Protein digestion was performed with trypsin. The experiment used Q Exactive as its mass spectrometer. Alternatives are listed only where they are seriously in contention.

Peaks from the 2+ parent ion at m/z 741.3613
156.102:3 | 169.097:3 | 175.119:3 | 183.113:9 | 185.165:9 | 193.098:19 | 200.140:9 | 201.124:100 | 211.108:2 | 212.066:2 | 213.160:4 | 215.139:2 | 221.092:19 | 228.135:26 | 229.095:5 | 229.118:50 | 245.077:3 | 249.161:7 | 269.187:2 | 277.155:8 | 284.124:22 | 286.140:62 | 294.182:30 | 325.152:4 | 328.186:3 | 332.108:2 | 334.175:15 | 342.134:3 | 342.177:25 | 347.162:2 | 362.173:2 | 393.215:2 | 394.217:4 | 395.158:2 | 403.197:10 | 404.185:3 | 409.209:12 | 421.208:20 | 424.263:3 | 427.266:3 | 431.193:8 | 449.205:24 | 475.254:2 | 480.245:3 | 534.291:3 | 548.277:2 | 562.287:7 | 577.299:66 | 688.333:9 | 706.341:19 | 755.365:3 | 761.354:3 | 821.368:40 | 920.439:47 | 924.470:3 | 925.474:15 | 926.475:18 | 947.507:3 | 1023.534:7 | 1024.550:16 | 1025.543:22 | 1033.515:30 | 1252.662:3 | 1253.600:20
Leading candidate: DIGYLVDEPADFK
Probability correct: 0.99
Formula: C68H100N14O23; Monoisotopic mass: 1480.7086 Da; Bond coverage: 10 of 12; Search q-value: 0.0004; Observed mass: 1480.708 Da; Order taken from the database: D1-I2, F12-K13
Annotated peaks: PA internal (169.097), LV-CO internal (185.165), GY-CO internal (193.098), a(2) (201.124), b(2)-H2O (211.108), LV internal (213.160), GY internal (221.092), b(2) (229.118), DE internal (245.077), y(2)-NH3 (277.155), PAD internal (284.124), b(3) (286.140), y(2) (294.182), LVD internal (328.186), IGY internal (334.175), y(3) (409.209), a(4) (421.208), b(4)-H2O (431.193), b(4) (449.205), y(4) (480.245), a(5) (534.291), b(5) (562.287), y(5) (577.299), y(6)-H2O (688.333), y(6) (706.341), y(7) (821.368), y(8) (920.439), y(9) (1033.515), y(11) (1253.600)